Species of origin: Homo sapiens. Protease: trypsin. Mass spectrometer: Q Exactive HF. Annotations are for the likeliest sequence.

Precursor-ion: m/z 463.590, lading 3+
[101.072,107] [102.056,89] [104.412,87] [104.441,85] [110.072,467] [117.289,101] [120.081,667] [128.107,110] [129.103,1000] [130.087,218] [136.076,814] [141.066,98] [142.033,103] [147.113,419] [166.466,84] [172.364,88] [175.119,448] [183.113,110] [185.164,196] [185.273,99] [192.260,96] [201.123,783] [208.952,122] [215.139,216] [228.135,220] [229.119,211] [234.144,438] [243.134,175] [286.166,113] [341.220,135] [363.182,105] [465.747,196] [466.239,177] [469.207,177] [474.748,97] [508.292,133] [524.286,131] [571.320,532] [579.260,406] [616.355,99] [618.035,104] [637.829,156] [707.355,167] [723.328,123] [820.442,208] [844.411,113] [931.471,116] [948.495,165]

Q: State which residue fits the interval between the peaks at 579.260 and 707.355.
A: With a residue mass of 128.095, lysine (K) matches the gap of 128.095.

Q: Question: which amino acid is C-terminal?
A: K = lysine.

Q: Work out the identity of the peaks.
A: 101.072 (Q immonium); 102.056 (E immonium); 129.103 (y1-H2O); 130.087 (y1-NH3); 147.113 (y1); 201.123 (a2); 229.119 (b2); 234.144 (y2); 341.220 (internal LVQ); 363.182 (y3); 465.747 (y8-H2O^2); 466.239 (y8-NH3^2); 474.748 (y8^2); 524.286 (y9^2); 579.260 (y5); 707.355 (y6); 820.442 (y7); 931.471 (y8-NH3); 948.495 (y8)

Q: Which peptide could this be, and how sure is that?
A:
#1 VELVQLKSEESK | good

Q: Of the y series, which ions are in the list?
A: y1, y2, y3, y5, y6, y7, y8 and y9.

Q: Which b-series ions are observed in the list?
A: b2.